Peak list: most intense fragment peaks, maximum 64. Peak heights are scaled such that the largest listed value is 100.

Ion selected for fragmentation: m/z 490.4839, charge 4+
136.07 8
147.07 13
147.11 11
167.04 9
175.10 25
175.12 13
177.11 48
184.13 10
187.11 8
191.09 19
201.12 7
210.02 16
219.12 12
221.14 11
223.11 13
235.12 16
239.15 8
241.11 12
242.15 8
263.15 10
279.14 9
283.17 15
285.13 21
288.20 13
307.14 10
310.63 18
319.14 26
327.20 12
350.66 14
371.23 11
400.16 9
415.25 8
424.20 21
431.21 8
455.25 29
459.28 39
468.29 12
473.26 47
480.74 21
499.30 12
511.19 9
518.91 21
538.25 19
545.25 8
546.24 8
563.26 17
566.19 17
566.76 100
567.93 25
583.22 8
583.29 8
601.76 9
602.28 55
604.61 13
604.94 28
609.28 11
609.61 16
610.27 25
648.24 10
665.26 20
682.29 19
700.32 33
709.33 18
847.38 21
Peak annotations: 147.11: y1 | 307.14: y2 | 563.26: y4 | 700.32: y5 | 350.66: y5(2+) | 847.38: y6 | 424.20: y6(2+) | 480.74: y7(2+) | 538.25: y8(2+) | 566.76: y9(2+) | 602.28: y10(2+) | 709.33: y12(2+) | 242.15: b2 | 604.94: b15(3+) | 545.25: y4-H2O
Peptide candidates:
  LQFH(+15.99)DVAGDIFHQQC(+57.02)K (0.70)
  another sequence or form (0.30)
Observed mass: 1957.906 Da

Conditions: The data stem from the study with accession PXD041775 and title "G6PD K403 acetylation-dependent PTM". Sample origin: Homo sapiens. Conditions of this sample: strain: HEK293T; material: immunoprecipitated Flag-tagged G6PD (gel band); extract: anti-Flag immunoprecipitation, in-gel tryptic digest. Digestion enzyme: trypsin. Spectra were recorded on Q Exactive using HCD fragmentation.